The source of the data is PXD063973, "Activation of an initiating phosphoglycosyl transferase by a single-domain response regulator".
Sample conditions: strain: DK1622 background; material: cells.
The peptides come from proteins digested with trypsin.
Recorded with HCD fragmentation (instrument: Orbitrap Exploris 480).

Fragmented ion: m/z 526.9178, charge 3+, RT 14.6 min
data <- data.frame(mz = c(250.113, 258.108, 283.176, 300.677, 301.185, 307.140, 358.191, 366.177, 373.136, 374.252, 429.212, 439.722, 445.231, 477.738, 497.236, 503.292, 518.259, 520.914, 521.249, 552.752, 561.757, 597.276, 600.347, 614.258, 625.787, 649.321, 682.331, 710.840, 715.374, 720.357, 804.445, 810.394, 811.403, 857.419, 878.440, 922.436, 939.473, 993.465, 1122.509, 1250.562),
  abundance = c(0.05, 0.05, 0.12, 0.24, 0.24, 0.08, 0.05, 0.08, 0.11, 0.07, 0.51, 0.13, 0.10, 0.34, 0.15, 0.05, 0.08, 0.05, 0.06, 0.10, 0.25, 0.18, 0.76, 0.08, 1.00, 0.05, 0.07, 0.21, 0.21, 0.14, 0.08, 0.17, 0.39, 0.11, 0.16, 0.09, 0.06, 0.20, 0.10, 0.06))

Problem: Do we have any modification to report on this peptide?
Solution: No reportable modification.

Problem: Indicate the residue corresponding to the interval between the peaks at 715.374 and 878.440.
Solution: Gap of 163.066 observed, consistent with residue mass 163.063 for tyrosine (Y).

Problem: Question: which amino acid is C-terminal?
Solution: The residue is arginine (R).

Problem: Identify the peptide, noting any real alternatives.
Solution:
1. GTGIGAEDYDPEKAR (high)

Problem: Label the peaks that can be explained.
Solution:
int GAE 258.108
y5++ 300.677
y6++ 358.191
int GAED 373.136
y3 374.252
y7++ 439.722
y8++ 497.236
y4 503.292
prec-H2O+++ 520.914
prec-H2O+++ isotope 521.249
y9-H2O++ 552.752
y9++ 561.757
y10++ 597.276
y5 600.347
y11++ 625.787
y12++ 682.331
y13++ 710.840
y6 715.374
y7 878.440
y8 993.465
y9 1122.509
y11 1250.562

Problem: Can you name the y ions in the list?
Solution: y3, y4, y5, y6, y7, y8, y9, y10, y11, y12 and y13.

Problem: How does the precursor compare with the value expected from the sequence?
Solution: The theoretical m/z is 526.9180, which gives an error of -0.4 ppm.